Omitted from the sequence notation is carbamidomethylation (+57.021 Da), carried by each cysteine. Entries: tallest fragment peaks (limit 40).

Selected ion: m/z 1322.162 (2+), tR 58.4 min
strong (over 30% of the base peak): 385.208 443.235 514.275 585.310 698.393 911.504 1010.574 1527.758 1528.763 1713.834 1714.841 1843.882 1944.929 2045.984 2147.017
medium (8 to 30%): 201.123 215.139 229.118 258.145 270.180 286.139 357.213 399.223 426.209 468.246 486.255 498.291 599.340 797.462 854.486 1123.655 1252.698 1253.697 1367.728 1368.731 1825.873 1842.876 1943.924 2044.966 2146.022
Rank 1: GVLDLTTTEWCDELVGGVLAAGPNR (99%)
Modifications: only the fixed ones
Bonds covered: 19 of 24
Assignments: internal-LD-CO (201.123) | internal-LT (215.139) | internal-LD (229.118) | b3 (270.180) | a4 (357.213) | b4 (385.208) | internal-ELVG (399.223) | y4-NH3 (426.209) | y4 (443.235) | b5 (498.291) | y5 (514.275) | y6 (585.310) | b6 (599.340) | y7 (698.393) | y8 (797.462) | y9 (854.486) | y10 (911.504) | y11 (1010.574) | y12 (1123.655) | y13 (1252.698) | y13+i (1253.697) | y14 (1367.728) | y14+i (1368.731) | y15 (1527.758) | y15+i (1528.763) | y16 (1713.834) | y16+i (1714.841) | y17 (1842.876) | y17+i (1843.882) | y18 (1943.924) | y18+i (1944.929) | y19 (2044.966) | y19+i (2045.984) | y20 (2146.022) | y20+i (2147.017)

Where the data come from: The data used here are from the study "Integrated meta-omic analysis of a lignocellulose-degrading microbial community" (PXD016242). The sample: organism: SEM1b microbial consortium (Ruminiclostridium thermocellum, Coprothermobacter proteolyticus, Methanothermobacter thermautotrophicus and others); material: cells from culture; medium: spruce cellulose medium; time: 18 h. The sample was digested using trypsin. Recorded with HCD fragmentation (instrument: Q Exactive).